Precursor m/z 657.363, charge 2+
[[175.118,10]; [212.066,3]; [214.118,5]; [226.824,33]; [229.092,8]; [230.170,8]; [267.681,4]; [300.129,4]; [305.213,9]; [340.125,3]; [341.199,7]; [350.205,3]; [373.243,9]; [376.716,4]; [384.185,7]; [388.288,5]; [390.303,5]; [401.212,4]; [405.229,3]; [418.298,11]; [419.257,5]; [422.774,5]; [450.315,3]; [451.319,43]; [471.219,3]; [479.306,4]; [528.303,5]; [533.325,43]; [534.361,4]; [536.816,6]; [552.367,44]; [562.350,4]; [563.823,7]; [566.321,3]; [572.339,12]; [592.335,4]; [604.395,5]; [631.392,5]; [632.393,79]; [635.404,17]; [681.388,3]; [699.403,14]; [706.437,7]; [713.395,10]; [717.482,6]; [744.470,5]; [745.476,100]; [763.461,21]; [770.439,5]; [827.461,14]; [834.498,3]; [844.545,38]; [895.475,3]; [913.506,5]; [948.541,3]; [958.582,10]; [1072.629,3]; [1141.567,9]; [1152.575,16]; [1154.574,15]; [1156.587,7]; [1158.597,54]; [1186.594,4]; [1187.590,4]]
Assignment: (tmtpro)-NFFLSPER
Match confidence: strong, 90%
Intensity explained: 7% | Measured neutral mass: 1312.711 Da | Order taken from the database: L4-S5, P6-E7
What each peak is: [(175.118, "y1 +R"), (401.212, "y3 +PE"), (895.475, "y7"), (419.257, "b1 +(tmtpro)-N"), (566.321, "b2 +F"), (713.395, "b3 +F"), (913.506, "b5 +LS"), (384.185, "y3-NH3"), (471.219, "y4-NH3"), (305.213, "whole tag")]
Further peaks fit a co-eluting peptide: (tmtpro)-IDVLVNNAGAM(ox)TK(tmtpro) [z=3] - y1 451.319, b2 533.325, y2 552.367, b3 632.393, y3 699.403, b4 745.476, y4 770.439, y5 827.461, b5 844.545, b6 958.582, b7 1072.629

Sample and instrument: Cleaved with trypsin. These spectra were measured on Orbitrap Fusion Lumos.